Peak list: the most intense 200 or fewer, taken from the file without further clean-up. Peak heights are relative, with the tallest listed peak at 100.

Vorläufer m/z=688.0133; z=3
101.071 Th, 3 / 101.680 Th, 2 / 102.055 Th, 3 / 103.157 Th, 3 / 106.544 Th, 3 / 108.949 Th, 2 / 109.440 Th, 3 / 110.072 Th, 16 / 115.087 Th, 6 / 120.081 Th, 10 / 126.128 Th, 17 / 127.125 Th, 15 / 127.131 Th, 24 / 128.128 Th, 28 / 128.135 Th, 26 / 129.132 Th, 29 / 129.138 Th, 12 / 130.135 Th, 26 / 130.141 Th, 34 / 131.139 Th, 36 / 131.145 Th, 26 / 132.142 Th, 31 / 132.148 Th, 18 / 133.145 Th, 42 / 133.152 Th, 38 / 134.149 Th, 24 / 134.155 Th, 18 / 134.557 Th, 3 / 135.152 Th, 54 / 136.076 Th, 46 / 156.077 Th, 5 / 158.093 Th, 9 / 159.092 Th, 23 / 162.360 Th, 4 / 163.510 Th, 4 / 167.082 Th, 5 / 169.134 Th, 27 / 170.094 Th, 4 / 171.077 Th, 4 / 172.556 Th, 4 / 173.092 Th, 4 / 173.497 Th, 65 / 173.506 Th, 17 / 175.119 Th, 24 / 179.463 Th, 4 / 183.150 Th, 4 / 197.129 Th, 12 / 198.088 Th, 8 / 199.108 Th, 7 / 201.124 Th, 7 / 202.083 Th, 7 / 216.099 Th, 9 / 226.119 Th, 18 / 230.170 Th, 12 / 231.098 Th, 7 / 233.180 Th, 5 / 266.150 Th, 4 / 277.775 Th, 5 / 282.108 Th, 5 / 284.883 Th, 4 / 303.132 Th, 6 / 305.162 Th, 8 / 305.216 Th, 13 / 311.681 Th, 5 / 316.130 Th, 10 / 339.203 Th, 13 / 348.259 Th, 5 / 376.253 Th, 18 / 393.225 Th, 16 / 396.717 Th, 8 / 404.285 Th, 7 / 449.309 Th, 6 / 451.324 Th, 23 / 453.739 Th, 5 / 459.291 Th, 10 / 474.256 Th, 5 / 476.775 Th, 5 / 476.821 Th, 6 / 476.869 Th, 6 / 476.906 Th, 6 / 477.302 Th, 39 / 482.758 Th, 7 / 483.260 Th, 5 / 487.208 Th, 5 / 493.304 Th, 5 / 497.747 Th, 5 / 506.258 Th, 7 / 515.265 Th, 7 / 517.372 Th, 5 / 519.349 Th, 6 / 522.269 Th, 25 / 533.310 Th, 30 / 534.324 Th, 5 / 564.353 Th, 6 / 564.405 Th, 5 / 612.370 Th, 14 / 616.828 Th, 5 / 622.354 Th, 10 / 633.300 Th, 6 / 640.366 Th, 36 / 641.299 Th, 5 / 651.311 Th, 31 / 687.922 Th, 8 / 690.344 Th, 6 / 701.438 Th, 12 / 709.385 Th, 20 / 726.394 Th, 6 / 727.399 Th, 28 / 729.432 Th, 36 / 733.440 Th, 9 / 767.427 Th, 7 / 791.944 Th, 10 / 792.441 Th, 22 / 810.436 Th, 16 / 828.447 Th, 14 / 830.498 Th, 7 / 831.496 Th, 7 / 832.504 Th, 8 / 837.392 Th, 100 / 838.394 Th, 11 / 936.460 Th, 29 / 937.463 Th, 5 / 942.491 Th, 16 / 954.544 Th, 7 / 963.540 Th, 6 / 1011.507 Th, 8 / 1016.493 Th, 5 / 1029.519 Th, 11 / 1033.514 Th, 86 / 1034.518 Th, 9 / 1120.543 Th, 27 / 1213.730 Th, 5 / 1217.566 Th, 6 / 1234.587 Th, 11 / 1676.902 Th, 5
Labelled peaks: y1 175.119, y3 393.225, y4 522.269, y5 651.311, y6 837.392, y7 936.460, y8 1033.514, y9 1120.543, y10 1234.587, b1 376.253, b2 477.302, b3 640.366, b4 727.399, b5 828.447, b6 942.491, b7 1029.519, y1-NH3 158.093, y2-NH3 305.162, y5-H2O 633.300, y8-NH3 1016.493, y10-NH3 1217.566, b2-H2O 459.291, b3-H2O 622.354, b4-H2O 709.385, b5-H2O 810.436, b7-H2O 1011.507, a1 348.259, a2 449.309, a3 612.370, int(PV-CO) 169.134, int(PV) 197.129, int(TN-H2O) 198.088, int(NS) 202.083, int(TN) 216.099, int(STN) 303.132, int(WE) 316.130, int(PVWEE) 641.299, E immonium 102.055, F immonium 120.081, Y immonium 136.076, W immonium 159.092, intact tag 305.216, reporter 126.128, reporter 127.125, reporter 127.131, reporter 128.128, reporter 128.135, reporter 129.132, reporter 129.138, reporter 130.135, reporter 130.141, reporter 131.139, reporter 131.145, reporter 132.142, reporter 132.148, reporter 133.145, reporter 133.152, reporter 134.149, reporter 134.155, reporter 135.152, y6 iso1 838.394, y7 iso1 937.463, y8 iso1 1034.518
Interpretation: (tmtpro)-ATYSTNSPVWEEAFR
Est. probability: 0.99
Chemical formula: C87[13C]7H137N21[15N]2O29
Explained intensity: 70%
Cleavages seen: 13 of 14
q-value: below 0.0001
From protein: Extended synaptotagmin-1 (Esyt1, Q3U7R1)
Protein's organism: Mus musculus

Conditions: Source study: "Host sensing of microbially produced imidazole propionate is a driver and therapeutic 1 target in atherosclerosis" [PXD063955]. Sample organism: Mus musculus. Enzyme: trypsin. The fragmentation method was HCD, and the measurements were made on Orbitrap Fusion.